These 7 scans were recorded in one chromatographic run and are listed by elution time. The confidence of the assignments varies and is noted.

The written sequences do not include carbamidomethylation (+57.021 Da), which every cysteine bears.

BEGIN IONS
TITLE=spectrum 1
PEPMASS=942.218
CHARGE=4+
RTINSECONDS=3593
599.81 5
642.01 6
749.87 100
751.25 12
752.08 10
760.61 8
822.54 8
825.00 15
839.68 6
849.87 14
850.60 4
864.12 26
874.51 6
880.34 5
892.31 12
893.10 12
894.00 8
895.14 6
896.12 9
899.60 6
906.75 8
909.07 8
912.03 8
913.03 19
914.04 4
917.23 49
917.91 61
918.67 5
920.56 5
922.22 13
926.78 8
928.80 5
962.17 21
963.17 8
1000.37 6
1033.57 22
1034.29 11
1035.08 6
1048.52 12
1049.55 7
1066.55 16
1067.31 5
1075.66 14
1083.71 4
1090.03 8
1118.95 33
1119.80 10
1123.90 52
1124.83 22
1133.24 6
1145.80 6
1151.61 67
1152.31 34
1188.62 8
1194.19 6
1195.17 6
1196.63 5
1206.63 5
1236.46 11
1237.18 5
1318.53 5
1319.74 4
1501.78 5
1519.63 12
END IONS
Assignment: S(+79.97)PEPSAVTSRDSPQPPEPQPVPEKVPEPKPEPVR isolated at M+1
Confidence: low, 45%
Not ruled out: SPEPSAVTSRDS(+79.97)PQPPEPQ(+0.98)PVPEKVPEPKPEPVR (very low, 15%); SPEPSAVTSRDS(+79.97)PQPPEPQPVPEKVPEPKPEPVR isolated at M+1 (very low, 15%); SPEPS(+79.97)AVTSRDSPQPPEPQPVPEKVPEPKPEPVR isolated at M+1 (very low, 5%)
Protein: Striated muscle-specific serine/threonine-protein kinase (Speg, Q62407)
Marked peaks for the first candidate: 749.87 -> y20+++, 760.61 -> b14++, 822.54 -> y7, 913.03 -> b17-H2O++, 917.91 -> p-H3PO4++++, 922.22 -> b17++, 962.17 -> y17++, 1034.29 -> b20-H3PO4++ or b19++, 1048.52 -> y9, 1049.55 -> y9 isotope, 1083.71 -> b21-H3PO4++, 1123.90 -> y20++, 1236.46 -> y22++, 1519.63 -> b14

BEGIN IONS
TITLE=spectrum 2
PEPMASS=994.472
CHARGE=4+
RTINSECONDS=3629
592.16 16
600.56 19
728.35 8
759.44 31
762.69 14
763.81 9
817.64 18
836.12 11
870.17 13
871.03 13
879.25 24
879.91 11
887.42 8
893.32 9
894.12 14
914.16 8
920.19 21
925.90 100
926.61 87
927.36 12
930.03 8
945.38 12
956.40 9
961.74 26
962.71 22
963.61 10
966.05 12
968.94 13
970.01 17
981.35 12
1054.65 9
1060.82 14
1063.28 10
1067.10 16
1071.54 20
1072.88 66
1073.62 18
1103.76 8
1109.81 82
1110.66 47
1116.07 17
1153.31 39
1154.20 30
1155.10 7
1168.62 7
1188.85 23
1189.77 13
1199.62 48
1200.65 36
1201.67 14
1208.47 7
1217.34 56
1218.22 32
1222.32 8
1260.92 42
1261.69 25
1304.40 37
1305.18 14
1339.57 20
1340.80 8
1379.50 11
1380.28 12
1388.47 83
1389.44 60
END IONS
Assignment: KANSTQEPSQQPASSGASPLSASEGPES(+79.97)PGSSRPSVAGLR isolated at M+1
Confidence: very low, 35%
Not ruled out: KANSTQEPSQQPASSGASPLSAS(+79.97)EGPESPGSSRPSVAGLR isolated at M+1 (very low, 15%); KANSTQEPSQQPASSGASPLS(+79.97)ASEGPESPGSSRPSVAGLR isolated at M+1 (very low, 10%)
The doubt is over which residue is modified.
Marked peaks for the first candidate: 600.56 -> b11++, 759.44 -> b7, 817.64 -> y16++, 879.25 -> b18++, 925.90 -> y29+++ or y18++, 970.01 -> p-H3PO4++++, 1060.82 -> y22-H3PO4++ or y21++, 1063.28 -> b22++, 1071.54 -> b10, 1072.88 -> y33+++, 1109.81 -> y22++, 1153.31 -> y23++, 1188.85 -> y24++, 1199.62 -> b11 or b25++, 1217.34 -> y25++, 1260.92 -> y26++, 1304.40 -> y27++, 1388.47 -> y29++

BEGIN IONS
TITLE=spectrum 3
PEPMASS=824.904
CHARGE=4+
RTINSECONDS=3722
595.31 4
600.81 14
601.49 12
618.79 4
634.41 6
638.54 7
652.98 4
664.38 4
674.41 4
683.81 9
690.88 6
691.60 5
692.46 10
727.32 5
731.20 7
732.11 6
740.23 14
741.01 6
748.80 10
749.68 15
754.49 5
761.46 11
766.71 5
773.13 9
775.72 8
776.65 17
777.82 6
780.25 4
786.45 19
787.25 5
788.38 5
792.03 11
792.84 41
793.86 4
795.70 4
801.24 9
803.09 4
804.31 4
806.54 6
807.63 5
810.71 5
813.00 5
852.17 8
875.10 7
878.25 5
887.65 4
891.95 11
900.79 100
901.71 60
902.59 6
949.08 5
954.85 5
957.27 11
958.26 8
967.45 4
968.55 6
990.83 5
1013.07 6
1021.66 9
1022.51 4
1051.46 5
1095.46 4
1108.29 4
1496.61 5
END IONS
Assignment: TPSS(+79.97)PSKSPASFEIPASTTEADGDGLNKPAKK isolated at M+1
Confidence: very low, 20%
Not ruled out: T(+79.97)PSSPSKSPASFEIPASTTEADGDGLNKPAKK isolated at M+1 (very low, 20%); TPSSPSKS(+79.97)PASFEIPASTTEADGDGLNKPAKK isolated at M+1 (very low, 10%); TPS(+79.97)SPSKSPASFEIPASTTEADGDGLNKPAKK isolated at M+1 (very low, 5%)
The doubt is over which residue is modified.
Marked peaks for the first candidate: 600.81 -> y18+++, 692.46 -> b13++, 748.80 -> b14++ or b15-H3PO4++, 754.49 -> b8-H3PO4, 773.13 -> y15++, 878.25 -> b18-H3PO4++, 891.95 -> y18-NH3++ or y18-H2O++, 900.79 -> y18++, 957.27 -> y19++, 1021.66 -> y20++, 1496.61 -> b14

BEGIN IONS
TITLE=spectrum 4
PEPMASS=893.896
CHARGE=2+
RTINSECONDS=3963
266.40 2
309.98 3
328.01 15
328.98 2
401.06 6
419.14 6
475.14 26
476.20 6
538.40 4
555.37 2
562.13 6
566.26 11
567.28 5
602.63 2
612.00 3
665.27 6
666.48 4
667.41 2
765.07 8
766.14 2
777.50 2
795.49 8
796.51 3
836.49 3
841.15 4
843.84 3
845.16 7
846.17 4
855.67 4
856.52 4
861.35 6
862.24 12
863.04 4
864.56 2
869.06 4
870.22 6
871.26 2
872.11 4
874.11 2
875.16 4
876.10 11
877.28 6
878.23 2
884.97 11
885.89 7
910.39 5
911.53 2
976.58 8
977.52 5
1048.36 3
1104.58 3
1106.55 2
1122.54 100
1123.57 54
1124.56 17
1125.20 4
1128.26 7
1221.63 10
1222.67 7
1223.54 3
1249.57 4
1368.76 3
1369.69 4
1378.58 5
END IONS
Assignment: (+27.99)-TECFVPDDKEEYVK
Confidence: fairly high, 90%
Modified residues: formylation on the N-terminus; Theoretical neutral mass: 1785.7767 Da; Matched intensity: 52%; Protein: Myosin-6 (Myh6, Q02566)
Marked peaks: 401.06 -> b3-H2O, 419.14 -> b3, 538.40 -> y4, 566.26 -> b4, 567.28 -> b4 isotope, 665.27 -> b5, 777.50 -> y6-H2O, 795.49 -> y6, 796.51 -> y6 isotope, 884.97 -> p-H2O++, 910.39 -> y7, 911.53 -> y7 isotope, 1104.58 -> y9-H2O, 1122.54 -> y9, 1123.57 -> y9 isotope, 1221.63 -> y10, 1222.67 -> y10 isotope, 1249.57 -> b10, 1368.76 -> y11, 1378.58 -> b11

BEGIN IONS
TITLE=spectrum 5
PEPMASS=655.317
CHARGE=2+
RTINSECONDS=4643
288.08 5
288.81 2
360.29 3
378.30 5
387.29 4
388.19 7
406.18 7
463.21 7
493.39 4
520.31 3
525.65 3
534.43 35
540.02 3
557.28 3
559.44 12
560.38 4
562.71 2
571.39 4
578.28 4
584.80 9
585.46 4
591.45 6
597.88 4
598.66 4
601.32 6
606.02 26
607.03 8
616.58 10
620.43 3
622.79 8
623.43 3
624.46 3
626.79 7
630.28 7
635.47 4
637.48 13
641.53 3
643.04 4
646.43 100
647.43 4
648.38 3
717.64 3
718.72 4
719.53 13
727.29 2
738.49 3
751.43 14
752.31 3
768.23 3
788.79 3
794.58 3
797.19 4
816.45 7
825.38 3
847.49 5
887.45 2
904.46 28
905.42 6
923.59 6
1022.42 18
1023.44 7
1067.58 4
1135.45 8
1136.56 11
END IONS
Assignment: (+27.99)-ITYGQCGDVLR
Confidence: fairly high, 90%
Modified residues: formylation on the N-terminus; Theoretical neutral mass: 1308.6132 Da; Matched intensity: 59%
Marked peaks: 378.30 -> a3, 387.29 -> y3, 388.19 -> b3-H2O, 406.18 -> b3, 463.21 -> b4, 534.43 -> y9++, 559.44 -> y5, 560.38 -> y5 isotope, 584.80 -> y10++, 591.45 -> b5, 646.43 -> p-H2O++, 719.53 -> y6, 751.43 -> b6, 752.31 -> b6 isotope, 847.49 -> y7, 887.45 -> y8-NH3, 904.46 -> y8, 923.59 -> b8, 1022.42 -> b9, 1023.44 -> b9 isotope, 1067.58 -> y9, 1135.45 -> b10

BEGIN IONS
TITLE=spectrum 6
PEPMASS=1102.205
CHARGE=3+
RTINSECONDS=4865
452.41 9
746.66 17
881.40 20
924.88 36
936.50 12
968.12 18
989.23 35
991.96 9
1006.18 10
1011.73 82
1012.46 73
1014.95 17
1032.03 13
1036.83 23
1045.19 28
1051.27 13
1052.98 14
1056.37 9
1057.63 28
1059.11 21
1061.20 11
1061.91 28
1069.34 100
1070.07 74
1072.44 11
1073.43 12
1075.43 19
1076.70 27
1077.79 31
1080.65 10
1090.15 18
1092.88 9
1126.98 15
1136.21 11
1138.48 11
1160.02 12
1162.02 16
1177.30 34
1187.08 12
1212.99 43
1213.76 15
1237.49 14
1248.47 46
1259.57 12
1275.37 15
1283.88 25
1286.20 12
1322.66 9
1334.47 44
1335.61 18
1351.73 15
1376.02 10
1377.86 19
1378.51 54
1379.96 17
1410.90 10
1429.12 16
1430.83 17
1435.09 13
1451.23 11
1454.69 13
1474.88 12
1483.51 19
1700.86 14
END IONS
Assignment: TAS(+79.97)PLSTAAATMVSSSPATPSNIPHKPSQSTAK isolated at M+1
Confidence: low, 55%
Not ruled out: T(+79.97)ASPLSTAAATMVSSSPATPSN(+0.98)IPHKPSQSTAK (very low, 15%); T(+79.97)ASPLSTAAATMVSSSPATPSNIPHKPSQSTAK isolated at M+1 (very low, 15%)
Protein: CAP-Gly domain-containing linker protein 1 (Clip1, Q922J3)
Marked peaks for the first candidate: 746.66 -> y14++, 881.40 -> y17++, 924.88 -> y18++, 968.12 -> y19++, 989.23 -> y30+++, 1011.73 -> y20++, 1056.37 -> b22++, 1061.20 -> y21++, 1069.34 -> p-H3PO4+++, 1080.65 -> y10, 1126.98 -> y22++, 1177.30 -> y23++, 1212.99 -> y24++, 1248.47 -> y25++, 1283.88 -> y26++, 1334.47 -> y27++, 1377.86 -> y28++

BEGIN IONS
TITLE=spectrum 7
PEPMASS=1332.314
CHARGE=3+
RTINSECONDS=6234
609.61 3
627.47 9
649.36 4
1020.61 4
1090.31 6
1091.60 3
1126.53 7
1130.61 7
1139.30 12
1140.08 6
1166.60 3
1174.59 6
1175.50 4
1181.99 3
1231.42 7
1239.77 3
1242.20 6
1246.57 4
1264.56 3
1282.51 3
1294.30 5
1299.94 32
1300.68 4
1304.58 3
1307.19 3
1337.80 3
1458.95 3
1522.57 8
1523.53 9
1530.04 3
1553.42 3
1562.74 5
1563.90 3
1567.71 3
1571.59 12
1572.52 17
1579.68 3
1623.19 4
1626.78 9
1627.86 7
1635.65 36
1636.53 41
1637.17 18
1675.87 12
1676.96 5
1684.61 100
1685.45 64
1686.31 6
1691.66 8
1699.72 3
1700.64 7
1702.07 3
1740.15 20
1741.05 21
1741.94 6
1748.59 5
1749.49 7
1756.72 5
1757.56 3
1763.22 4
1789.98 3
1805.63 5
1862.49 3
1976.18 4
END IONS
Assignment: SPAELEPEPELEVLLAPVEEAGDADEGTVTRPLS(+79.97)PTR isolated at M+1
Confidence: medium, 65%
Not ruled out: SPAELEPEPELEVLLAPVEEAGDADEGTVTRPLSPT(+79.97)R isolated at M+1 (very low, 10%); SPAELEPEPELEVLLAPVEEAGDADEGTVT(+79.97)RPLSPTR isolated at M+1 (very low, 5%); SPAELEPEPELEVLLAPVEEAGDADEGT(+79.97)VTRPLSPTR isolated at M+1 (very low, 5%)
The doubt is over which residue is modified.
Protein: RelA-associated inhibitor (Ppp1r13l, Q5I1X5)
Marked peaks for the first candidate: 627.47 -> b6, 1139.30 -> y21++, 1231.42 -> y23++, 1246.57 -> y11-H2O, 1264.56 -> y11, 1571.59 -> y29++, 1579.68 -> y14, 1626.78 -> y30-H2O++, 1635.65 -> y30++, 1684.61 -> y31++, 1740.15 -> y32-H2O++ or y32-NH3++

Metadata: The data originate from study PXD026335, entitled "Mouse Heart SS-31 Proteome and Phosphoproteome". Organism: Mus musculus. Proteolysis: trypsin. Frag. method: CID. Expect fragment mass errors of up to 0.5 m/z.